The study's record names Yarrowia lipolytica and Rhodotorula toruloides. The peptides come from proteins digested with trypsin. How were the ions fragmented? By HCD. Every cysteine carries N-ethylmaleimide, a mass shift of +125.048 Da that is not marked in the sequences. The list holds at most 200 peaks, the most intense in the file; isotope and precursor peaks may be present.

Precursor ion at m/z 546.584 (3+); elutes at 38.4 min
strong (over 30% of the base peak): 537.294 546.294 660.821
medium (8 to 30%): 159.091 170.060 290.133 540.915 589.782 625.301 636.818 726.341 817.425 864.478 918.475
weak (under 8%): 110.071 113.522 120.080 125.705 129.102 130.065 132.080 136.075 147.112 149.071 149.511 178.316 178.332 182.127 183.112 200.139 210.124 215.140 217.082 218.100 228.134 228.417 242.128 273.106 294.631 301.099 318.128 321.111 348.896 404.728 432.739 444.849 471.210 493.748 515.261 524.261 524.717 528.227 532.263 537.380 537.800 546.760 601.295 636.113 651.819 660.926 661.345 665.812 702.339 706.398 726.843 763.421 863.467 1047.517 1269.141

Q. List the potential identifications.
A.
1. WMAAMETGEEQARK (prob. 99%)

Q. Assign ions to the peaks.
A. 129.102 [y1-H2O+]; 147.112 [y1+]; 159.091 [immonium W]; 290.133 [a2+]; 318.128 [b2+]; 515.261 [y9-H2O++]; 524.261 [y9++]; 540.915 [prec-NH3+++]; 589.782 [y10++]; 625.301 [y11++]; 651.819 [y12-H2O++]; 660.821 [y12++]; 726.341 [y13++]; 726.843 [y13++ iso1]; 817.425 [y7+]; 918.475 [y8+]; 1047.517 [y9+]

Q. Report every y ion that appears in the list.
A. y1, y7, y8, y9, y10, y11, y12 and y13.

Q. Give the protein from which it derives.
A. RHTO0S08e00232g1_1 (RHTO0S_08e00232g, A0A061B096, Rhodotorula toruloides), residues 337 to 350; the same sequence is also encoded elsewhere (other genes: 2).